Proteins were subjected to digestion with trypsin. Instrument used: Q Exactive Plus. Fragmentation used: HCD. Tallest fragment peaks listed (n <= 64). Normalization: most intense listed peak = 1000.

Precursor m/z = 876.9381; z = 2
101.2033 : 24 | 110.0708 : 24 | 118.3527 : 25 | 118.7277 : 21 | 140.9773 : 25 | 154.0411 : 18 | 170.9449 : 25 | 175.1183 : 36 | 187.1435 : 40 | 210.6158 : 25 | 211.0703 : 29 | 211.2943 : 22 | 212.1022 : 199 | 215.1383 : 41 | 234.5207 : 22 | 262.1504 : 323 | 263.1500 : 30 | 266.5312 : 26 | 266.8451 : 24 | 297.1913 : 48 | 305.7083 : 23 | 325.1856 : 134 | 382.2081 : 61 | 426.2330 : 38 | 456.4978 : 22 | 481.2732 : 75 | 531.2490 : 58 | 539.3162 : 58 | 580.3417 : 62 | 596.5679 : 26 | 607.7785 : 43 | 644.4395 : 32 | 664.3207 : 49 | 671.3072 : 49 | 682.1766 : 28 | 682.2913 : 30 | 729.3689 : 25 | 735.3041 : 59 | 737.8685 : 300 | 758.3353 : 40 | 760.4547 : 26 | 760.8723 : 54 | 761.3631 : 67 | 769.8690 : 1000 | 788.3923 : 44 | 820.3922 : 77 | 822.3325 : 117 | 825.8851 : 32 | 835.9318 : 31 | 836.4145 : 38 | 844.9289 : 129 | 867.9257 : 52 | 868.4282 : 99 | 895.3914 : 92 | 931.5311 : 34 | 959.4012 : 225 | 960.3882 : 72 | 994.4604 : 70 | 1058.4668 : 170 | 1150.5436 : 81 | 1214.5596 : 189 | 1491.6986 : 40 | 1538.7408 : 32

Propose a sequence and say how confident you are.
* LTPNIGVVHSGM(ox)GPDSR | 0.99

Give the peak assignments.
{"110.0708": "immonium H", "175.1183": "y1", "187.1435": "a2", "212.1022": "int(PN)", "215.1383": "b2", "262.1504": "y2", "325.1856": "int(PNI)", "382.2081": "int(PNIG)", "426.2330": "b4", "481.2732": "int(PNIGV)", "531.2490": "y5", "539.3162": "b5", "580.3417": "int(PNIGVV)", "607.7785": "y12²⁺", "664.3207": "y13²⁺", "671.3072": "y7-CH4SO", "735.3041": "y7", "737.8685": "y15-CH4SO²⁺", "758.3353": "y8-CH4SO", "760.8723": "y15-H2O²⁺", "761.3631": "y15-NH3²⁺", "769.8690": "y15²⁺", "788.3923": "y16-CH4SO²⁺", "820.3922": "y16²⁺", "822.3325": "y8", "867.9257": "p-H2O²⁺", "868.4282": "p-NH3²⁺", "895.3914": "y9-CH4SO", "931.5311": "b9", "959.4012": "y9", "994.4604": "y10-CH4SO", "1058.4668": "y10", "1214.5596": "y12", "1538.7408": "y15"}

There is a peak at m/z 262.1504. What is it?
The peak at m/z 262.1504 belongs to y2, i.e. the last 2 residues (SR), charge 1+.

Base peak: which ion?
You are looking at y15²⁺ at m/z 769.8690, which corresponds to the last 15 residues (PNIGVVHSGMGPDSR), charge 2+.